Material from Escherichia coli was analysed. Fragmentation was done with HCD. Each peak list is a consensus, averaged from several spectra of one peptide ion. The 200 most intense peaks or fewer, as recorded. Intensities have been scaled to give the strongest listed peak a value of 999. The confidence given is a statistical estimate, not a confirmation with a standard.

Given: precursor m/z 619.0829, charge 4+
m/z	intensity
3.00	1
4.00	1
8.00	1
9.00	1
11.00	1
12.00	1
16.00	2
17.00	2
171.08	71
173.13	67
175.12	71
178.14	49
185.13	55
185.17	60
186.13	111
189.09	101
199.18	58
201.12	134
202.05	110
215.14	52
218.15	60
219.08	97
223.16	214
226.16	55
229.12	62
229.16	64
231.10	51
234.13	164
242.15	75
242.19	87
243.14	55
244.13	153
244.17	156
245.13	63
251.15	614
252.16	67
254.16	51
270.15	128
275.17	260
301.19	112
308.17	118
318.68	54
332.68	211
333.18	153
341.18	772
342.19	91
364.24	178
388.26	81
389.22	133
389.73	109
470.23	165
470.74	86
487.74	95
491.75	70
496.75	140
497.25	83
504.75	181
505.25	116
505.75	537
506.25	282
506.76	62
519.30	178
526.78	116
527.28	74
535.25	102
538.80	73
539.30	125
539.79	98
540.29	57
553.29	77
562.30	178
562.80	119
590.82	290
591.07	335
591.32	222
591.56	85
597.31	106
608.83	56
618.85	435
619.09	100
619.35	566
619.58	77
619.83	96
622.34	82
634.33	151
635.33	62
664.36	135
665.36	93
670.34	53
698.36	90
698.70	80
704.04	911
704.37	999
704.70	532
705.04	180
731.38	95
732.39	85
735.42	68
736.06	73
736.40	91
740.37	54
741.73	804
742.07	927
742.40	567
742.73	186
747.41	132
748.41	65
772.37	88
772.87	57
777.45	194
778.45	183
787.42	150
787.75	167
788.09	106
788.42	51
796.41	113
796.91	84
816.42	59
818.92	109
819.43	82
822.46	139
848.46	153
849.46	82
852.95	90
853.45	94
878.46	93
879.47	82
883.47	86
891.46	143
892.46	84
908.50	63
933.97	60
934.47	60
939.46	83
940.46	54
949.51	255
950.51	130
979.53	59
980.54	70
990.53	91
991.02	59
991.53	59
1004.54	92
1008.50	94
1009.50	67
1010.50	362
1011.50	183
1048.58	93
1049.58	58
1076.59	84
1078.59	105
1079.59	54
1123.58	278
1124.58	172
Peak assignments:
  244.17 y2+
  301.19 y3+
  519.30 y5+
  634.33 y6+
  731.38 y7+
  704.04 y19+++
  741.73 y20+++
  787.42 y21+++
  590.82 y21++++
  251.15 b2+
  364.24 b3+
  226.16 y2-H2O+
  891.46 y16-H2O++
  1004.54 b18-H2O++
  223.16 a2+
  619.09 precursor++++
  252.16 b2+ M+1
  591.07 y21++++ M+1
  591.32 y21++++ M+2
  591.56 y21++++ M+3
  635.33 y6+ M+1
  704.37 y19+++ M+1
  704.70 y19+++ M+2
  705.04 y19+++ M+3
  732.39 y7+ M+1
  742.07 y20+++ M+1
  742.40 y20+++ M+2
  742.73 y20+++ M+3
  787.75 y21+++ M+1
  788.09 y21+++ M+2
  788.42 y21+++ M+3
Shortlist:
- IHLPGREAHALRDYLPDAFGPK, probability 90%
Calculated monoisotopic mass: 2472.3026 Da
Share of listed intensity explained: 39%
Bonds covered: 8 of 21
Residues whose order the peaks leave open: P4-L15, A18-F19, P21-K22